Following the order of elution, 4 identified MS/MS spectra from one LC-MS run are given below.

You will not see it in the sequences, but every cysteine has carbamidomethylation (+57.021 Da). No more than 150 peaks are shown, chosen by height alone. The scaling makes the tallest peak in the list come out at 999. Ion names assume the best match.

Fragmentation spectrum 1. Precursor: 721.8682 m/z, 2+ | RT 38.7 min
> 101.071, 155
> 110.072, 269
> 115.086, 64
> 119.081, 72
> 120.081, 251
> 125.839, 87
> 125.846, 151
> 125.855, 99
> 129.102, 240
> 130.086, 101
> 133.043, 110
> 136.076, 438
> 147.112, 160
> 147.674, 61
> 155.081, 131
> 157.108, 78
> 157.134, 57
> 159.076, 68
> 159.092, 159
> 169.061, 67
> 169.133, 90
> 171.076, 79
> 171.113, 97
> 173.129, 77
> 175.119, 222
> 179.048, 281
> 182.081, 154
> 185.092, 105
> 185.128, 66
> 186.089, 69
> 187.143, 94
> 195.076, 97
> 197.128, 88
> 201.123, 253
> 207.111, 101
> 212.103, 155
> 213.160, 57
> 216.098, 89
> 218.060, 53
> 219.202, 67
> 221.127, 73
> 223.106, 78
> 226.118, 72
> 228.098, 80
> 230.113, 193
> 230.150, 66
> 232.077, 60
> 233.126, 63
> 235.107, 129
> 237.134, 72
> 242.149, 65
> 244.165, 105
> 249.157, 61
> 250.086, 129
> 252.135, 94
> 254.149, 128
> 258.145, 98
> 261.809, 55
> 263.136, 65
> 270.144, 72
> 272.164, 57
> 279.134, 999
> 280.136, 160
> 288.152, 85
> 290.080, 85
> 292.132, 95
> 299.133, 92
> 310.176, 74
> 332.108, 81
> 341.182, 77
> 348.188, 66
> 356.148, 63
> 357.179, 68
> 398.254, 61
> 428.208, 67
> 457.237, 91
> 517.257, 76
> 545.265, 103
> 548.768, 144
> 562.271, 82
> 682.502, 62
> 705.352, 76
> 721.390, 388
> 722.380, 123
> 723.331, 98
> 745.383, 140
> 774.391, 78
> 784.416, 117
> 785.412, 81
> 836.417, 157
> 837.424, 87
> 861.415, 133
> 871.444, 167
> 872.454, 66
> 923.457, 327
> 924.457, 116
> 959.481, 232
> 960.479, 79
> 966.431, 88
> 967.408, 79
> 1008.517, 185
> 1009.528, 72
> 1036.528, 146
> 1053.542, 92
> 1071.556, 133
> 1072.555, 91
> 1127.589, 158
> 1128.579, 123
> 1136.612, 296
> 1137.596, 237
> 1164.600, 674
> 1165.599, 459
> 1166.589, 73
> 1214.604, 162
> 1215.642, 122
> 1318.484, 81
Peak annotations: y1 182.081, y2 279.134, b2 242.149, b3 398.254, b7 836.417, b8 923.457, b9 1036.528, b10 1164.600, a10 1136.612, EDS internal 332.108, imm(Q) 101.071, imm(Y) 136.076, y2 isotope 280.136, b7 isotope 837.424, b8 isotope 924.457, b10 isotope 1165.599
Peptide candidates:
* IQRPPEDSIQPY (confidence 99%)
Error: +1.2 ppm

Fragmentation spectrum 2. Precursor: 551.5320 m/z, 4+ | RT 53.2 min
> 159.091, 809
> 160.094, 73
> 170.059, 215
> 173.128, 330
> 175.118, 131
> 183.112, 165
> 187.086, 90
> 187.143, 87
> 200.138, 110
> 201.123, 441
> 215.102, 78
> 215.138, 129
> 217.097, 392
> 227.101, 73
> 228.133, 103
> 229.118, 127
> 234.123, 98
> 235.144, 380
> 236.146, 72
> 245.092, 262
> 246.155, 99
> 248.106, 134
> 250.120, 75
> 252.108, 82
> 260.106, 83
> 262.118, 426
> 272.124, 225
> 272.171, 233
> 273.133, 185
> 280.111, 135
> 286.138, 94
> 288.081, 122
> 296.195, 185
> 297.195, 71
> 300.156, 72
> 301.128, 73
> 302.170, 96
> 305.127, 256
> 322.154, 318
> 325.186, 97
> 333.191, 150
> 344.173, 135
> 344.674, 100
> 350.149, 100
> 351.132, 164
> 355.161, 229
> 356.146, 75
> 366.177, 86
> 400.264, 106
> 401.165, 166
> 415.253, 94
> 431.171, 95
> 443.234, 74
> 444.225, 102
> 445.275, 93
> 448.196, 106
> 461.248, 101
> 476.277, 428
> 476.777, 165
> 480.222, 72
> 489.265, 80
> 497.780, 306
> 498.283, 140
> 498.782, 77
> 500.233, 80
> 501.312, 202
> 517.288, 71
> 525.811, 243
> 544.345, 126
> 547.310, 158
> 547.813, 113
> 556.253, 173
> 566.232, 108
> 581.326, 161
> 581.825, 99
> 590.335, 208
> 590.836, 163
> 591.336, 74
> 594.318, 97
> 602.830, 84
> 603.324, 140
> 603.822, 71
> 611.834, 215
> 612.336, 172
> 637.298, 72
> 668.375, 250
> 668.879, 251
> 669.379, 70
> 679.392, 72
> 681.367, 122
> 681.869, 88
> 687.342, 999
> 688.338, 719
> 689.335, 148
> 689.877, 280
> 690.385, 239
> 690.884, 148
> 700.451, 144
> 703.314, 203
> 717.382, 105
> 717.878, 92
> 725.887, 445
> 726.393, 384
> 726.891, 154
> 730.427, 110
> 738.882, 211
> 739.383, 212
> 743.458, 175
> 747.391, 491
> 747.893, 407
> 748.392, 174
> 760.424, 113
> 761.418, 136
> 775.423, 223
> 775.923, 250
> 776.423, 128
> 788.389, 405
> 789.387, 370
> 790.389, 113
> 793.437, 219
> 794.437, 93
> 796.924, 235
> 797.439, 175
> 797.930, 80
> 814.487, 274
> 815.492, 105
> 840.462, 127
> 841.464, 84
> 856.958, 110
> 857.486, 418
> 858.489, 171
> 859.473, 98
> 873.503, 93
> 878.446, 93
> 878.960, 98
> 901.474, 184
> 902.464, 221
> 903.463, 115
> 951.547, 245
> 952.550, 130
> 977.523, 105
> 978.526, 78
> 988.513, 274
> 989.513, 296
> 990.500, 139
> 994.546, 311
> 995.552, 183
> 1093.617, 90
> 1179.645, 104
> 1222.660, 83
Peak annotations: y1 175.118, y2 272.171, y3 400.264, y4 501.312, y7 857.486, y8 994.546, y8(2+) 497.780, y9 1093.617, y9(2+) 547.310, y10 1222.660, y10(2+) 611.834, y12(2+) 689.877, y13(2+) 747.391, y14(2+) 796.924, b2 262.118, b3 448.196, y7-NH3 840.462, y8-NH3 977.523, y8-NH3(2+) 489.265, y10-H2O(2+) 602.830, y10-NH3(2+) 603.324, y12-NH3(2+) 681.367, y13-NH3(2+) 738.882, b2-NH3 245.092, b3-NH3 431.171, a2 234.123, VDG internal 272.124, GVE internal 286.138, EVH internal 366.177, DGVE internal 401.165, imm(W) 159.091, imm(W) isotope 160.094, y8(2+) isotope 498.283, y8(2+) 2nd isotope 498.782, y9(2+) isotope 547.813, y10-NH3(2+) isotope 603.822, y10(2+) isotope 612.336, y12-NH3(2+) isotope 681.869, y12(2+) isotope 690.385, y12(2+) 2nd isotope 690.884, y13-NH3(2+) isotope 739.383, y13(2+) isotope 747.893, y13(2+) 2nd isotope 748.392, y7-NH3 isotope 841.464, y7 isotope 858.489, y8-NH3 isotope 978.526, y8 isotope 995.552
Peptide candidates:
* FNWYVDGVEVHNAK[Carbamyl]TKPR (confidence 85%)
Error: +0.8 ppm

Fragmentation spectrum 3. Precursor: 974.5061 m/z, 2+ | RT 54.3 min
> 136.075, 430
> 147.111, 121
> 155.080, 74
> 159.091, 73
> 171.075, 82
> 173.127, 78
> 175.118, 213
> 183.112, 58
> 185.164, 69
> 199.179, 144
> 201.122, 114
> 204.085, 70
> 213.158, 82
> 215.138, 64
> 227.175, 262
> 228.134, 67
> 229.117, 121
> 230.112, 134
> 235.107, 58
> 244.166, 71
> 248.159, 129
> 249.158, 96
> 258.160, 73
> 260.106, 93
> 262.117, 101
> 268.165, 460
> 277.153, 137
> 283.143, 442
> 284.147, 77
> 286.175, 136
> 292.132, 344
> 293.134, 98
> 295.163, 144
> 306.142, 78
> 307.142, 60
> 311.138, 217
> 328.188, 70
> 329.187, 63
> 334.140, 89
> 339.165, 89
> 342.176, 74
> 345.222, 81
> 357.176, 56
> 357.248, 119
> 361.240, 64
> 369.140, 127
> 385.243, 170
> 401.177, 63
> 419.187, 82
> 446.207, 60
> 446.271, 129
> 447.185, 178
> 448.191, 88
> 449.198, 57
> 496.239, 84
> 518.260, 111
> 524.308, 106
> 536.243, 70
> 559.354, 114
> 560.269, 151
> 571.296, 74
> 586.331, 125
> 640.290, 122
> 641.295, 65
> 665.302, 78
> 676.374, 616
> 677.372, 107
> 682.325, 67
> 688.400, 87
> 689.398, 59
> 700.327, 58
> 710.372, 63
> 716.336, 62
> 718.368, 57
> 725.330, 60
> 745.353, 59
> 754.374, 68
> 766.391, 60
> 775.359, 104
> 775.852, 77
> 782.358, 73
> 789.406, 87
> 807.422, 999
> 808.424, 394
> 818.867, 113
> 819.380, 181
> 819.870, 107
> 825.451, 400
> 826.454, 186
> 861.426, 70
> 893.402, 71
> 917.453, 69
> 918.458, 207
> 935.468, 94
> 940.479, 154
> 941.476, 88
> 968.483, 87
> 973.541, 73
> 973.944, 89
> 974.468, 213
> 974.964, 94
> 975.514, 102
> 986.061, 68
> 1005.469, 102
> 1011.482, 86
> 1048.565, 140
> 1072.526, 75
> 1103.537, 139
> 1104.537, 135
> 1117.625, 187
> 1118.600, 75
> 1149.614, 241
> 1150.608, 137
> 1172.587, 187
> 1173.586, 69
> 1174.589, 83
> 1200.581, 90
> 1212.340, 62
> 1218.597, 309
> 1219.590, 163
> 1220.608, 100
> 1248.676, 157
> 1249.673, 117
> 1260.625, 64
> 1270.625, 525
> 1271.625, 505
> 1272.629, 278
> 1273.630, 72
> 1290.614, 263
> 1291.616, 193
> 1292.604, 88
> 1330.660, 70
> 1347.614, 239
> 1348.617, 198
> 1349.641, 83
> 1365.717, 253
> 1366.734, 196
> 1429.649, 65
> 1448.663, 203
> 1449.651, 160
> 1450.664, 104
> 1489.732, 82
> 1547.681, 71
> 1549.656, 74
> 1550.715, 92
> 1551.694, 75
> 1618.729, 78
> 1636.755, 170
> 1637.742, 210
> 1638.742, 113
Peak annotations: y1 147.111, y2 248.159, y3 361.240, y4 524.308, y6 710.372, y7 807.422, y8 935.468, y9 1048.565, y10 1149.614, y11 1248.676, b3 228.134, b4 342.176, b7 700.327, y7-H2O 789.406, y8-NH3 918.458, b8-NH3 782.358, QEV-H2O internal 339.165, QEV internal 357.176, GNTQ internal 401.177, PGEY internal 447.185, PGEYI internal 560.269, imm(Y) 136.075, PGEY internal isotope 448.191, y7 isotope 808.424, y10 isotope 1150.608, y11 isotope 1249.673
Peptide candidates:
* LGGNTQEVTLQPGEYITK (confidence 99%)
Error: +1.4 ppm

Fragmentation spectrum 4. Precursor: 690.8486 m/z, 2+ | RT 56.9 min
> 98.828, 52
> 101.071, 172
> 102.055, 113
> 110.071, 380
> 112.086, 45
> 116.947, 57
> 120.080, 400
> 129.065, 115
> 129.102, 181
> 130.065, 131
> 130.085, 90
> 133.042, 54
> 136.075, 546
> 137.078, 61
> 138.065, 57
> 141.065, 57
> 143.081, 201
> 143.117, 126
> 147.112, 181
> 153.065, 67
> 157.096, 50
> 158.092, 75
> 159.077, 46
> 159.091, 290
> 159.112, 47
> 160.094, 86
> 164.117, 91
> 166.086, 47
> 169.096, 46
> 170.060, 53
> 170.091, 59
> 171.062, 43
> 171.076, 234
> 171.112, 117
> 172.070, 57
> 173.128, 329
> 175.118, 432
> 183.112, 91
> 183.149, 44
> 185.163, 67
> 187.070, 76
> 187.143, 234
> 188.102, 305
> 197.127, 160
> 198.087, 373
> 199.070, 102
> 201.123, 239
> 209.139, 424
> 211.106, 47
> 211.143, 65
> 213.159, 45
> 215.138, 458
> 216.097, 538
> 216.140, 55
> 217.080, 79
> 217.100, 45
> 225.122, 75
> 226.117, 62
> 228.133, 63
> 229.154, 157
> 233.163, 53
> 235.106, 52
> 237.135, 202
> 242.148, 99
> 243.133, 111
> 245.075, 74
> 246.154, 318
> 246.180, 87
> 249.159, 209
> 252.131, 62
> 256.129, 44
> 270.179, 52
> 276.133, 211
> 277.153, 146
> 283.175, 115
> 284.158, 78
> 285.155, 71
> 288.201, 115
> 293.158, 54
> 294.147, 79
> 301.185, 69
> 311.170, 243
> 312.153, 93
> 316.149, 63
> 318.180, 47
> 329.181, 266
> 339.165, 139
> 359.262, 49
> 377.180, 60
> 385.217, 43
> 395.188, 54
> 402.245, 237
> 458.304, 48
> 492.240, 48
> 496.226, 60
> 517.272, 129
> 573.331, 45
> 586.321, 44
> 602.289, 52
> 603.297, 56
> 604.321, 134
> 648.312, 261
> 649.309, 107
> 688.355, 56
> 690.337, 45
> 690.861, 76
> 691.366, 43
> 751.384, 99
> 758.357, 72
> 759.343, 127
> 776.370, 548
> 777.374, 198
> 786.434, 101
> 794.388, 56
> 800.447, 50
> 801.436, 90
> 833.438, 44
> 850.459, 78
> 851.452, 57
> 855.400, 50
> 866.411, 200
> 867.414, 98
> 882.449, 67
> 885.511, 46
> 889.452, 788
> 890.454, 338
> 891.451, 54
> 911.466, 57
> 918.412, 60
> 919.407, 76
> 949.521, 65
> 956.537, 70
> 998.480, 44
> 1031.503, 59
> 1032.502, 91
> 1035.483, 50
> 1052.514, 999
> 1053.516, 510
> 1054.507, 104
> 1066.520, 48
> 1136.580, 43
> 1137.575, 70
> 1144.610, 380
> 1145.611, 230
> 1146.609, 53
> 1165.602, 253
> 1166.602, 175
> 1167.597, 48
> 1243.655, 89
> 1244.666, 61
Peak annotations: y1 175.118, y2 288.201, y3 402.245, y4 517.272, y5 648.312, y6 776.370, y7 889.452, y8 1052.514, y9 1165.602, b2 216.097, b3 329.181, b4 492.240, y1-NH3 158.092, y3-NH3 385.217, y5-NH3(2+) 316.149, y6-NH3 759.343, y8-NH3 1035.483, b2-H2O 198.087, b2-NH3 199.070, b3-H2O 311.170, b3-NH3 312.153, a2 188.102, a3 301.185, imm(Q) 101.071, imm(R-NH3) 112.086, imm(Y) 136.075, imm(Y) isotope 137.078, b2 isotope 217.100, y6 isotope 777.374, y7 isotope 890.454, y7 2nd isotope 891.451, y8 isotope 1053.516, y9 isotope 1166.602, y9 2nd isotope 1167.597
Peptide candidates:
* NTLYLQMN[Deamidated]NLR (confidence 98%)
Error: -3.0 ppm

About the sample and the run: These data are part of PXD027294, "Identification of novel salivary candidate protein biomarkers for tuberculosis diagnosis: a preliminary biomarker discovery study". Sample source (organism): Homo sapiens. Salivary proteins methanol/chloroform precipitated, FASP trypsin digestion, C18 desalting; nanoLC C18 (60 min 6-40% acetonitrile gradient) on Q Exactive Orbitrap, top-10 data-dependent acquisition, positive mode. Experimental condition: material: saliva. Proteolysis was carried out with trypsin. Tandem mass spectra were obtained on Q Exactive by means of HCD fragmentation.